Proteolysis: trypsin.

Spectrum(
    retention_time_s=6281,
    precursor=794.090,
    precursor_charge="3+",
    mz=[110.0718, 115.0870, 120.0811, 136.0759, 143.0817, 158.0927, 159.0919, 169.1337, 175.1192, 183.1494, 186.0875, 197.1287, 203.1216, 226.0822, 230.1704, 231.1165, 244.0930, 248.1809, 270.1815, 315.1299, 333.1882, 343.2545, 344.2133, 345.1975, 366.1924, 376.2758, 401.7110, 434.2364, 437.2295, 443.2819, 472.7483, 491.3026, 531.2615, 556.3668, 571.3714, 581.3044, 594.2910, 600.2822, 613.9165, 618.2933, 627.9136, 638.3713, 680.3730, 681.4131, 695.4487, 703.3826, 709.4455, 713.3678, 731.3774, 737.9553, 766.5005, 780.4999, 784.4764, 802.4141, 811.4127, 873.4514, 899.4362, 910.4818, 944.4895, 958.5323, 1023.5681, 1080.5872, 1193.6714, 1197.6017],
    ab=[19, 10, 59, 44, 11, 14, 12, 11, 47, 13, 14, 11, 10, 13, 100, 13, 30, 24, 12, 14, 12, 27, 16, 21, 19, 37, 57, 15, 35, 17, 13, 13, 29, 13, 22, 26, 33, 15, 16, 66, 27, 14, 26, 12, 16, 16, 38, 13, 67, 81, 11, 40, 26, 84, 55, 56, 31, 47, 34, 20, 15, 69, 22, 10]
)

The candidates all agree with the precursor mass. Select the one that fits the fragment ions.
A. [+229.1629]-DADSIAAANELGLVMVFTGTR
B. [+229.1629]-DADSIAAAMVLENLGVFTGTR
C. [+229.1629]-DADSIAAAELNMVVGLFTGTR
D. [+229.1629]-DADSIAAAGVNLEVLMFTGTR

Selected: A, [+229.1629]-DADSIAAANELGLVMVFTGTR. Looking at matched b and y ions, we get 17 for A, 12 for B, 12 for C and 11 for D.

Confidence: high, 99%
Fragment ions: 175.1192 y1+, 333.1882 y3+, 434.2364 y4+, 581.3044 y5+, 680.3730 y6+, 811.4127 y7+, 910.4818 y8+, 1023.5681 y9+, 1080.5872 y10+, 1193.6714 y11+, 345.1975 b1+, 531.2615 b3+, 618.2933 b4+, 731.3774 b5+, 802.4141 b6+, 873.4514 b7+, 944.4895 b8+, 158.0927 y1-NH3+, 600.2822 b4-H2O+, 713.3678 b5-H2O+, 703.3826 a5+, 115.0870 internal AA-CO, 143.0817 internal AA, 186.0875 internal AN, 203.1216 internal VM-CO, 226.0822 internal NE-H2O, 231.1165 internal VM, 244.0930 internal NE, 270.1815 internal GLV, 315.1299 internal ANE, 120.0811 imm. F, 230.1704 cleaved tag